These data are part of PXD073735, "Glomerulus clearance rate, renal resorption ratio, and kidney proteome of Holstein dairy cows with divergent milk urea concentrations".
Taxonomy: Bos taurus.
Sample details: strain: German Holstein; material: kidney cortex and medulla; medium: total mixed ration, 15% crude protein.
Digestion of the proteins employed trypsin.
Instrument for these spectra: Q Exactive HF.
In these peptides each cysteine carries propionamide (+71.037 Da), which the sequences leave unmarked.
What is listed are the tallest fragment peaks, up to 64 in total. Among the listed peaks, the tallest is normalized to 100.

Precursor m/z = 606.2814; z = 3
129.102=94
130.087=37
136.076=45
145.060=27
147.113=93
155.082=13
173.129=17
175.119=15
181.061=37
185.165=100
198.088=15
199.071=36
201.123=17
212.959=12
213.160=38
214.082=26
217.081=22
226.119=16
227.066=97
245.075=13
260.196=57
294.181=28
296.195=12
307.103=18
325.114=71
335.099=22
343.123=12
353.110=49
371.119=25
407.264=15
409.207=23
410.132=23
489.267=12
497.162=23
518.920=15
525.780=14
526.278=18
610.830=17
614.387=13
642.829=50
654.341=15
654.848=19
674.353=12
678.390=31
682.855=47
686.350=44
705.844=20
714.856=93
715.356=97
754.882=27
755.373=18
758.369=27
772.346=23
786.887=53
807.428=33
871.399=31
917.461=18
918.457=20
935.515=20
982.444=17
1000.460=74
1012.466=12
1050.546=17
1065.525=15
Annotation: 147.11 y1 +K; 260.20 y2 +I; 678.39 y6; 807.43 y7 +E; 935.52 y8 +K; 1050.55 y9 +D; 525.78 y9²⁺; 642.83 y11²⁺ +AY; 686.35 y12²⁺ +S; 714.86 y13²⁺ +G; 758.37 y14²⁺ +S; 786.89 y15²⁺ +G; 245.08 b2 +ED; 129.10 y1-H2O; 130.09 y1-NH3; 614.39 y6-CH4SO; 610.83 y11-CH4SO²⁺; 654.34 y12-CH4SO²⁺; 682.86 y13-CH4SO²⁺; 705.84 y13-H2O²⁺; 754.88 y15-CH4SO²⁺; 227.07 b2-H2O; 371.12 b4-H2O; 217.08 a2; 136.08 immonium Y; 526.28 y9²⁺ 13C; 654.85 y12-CH4SO²⁺ 13C; 715.36 y13²⁺ 13C
Call: EDGSGSAYDKESM[Oxidation]AIIK
Assignment confidence: confident
Mass error: +1.5 ppm
Matched intensity: 55%
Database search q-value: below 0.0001
Precursor neutral mass: 1815.822 Da